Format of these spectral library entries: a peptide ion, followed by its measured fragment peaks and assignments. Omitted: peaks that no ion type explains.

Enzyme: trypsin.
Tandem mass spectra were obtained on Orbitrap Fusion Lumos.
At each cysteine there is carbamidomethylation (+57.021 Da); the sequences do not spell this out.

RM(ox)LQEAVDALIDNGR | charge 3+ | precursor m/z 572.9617
159.077 456 internal DA-28; 175.119 840 y1; 187.072 625 internal DA; 215.103 1339 internal VD; 232.141 2761 y2;
233.132 1364 internal M(ox)L-28; 261.127 358 internal M(ox)L; 273.147 887 b4^2; 286.140 1524 internal AVD; 300.156 717 internal EAV;
329.157 935 y3-17; 337.669 2864 b5^2; 346.184 4262 y3; 364.182 553 b6-18^2; 373.188 3172 b6^2;
417.229 1115 b3; 422.722 2268 b7^2; 444.185 432 y4-17; 461.211 6852 y4; 480.235 1970 b8^2;
515.754 435 b9^2; 545.288 2497 b4; 610.332 861 b5-64; 674.330 7691 b5; 681.369 1547 b6-64;
687.380 4871 y6; 717.372 537 a6; 727.359 560 b6-18; 728.343 376 b6-17; 745.367 9999 b6;
758.417 3043 y7; 780.438 736 b7-64; 816.442 559 a7; 844.436 1857 b7; 873.444 6355 y8;
895.464 1654 b8-64; 959.463 3809 b8; 966.502 1079 b9-64; 972.512 1228 y9; 1030.500 5542 b9;
1079.585 432 b10-64; 1143.584 1818 b10
ID confidence: firm, 99%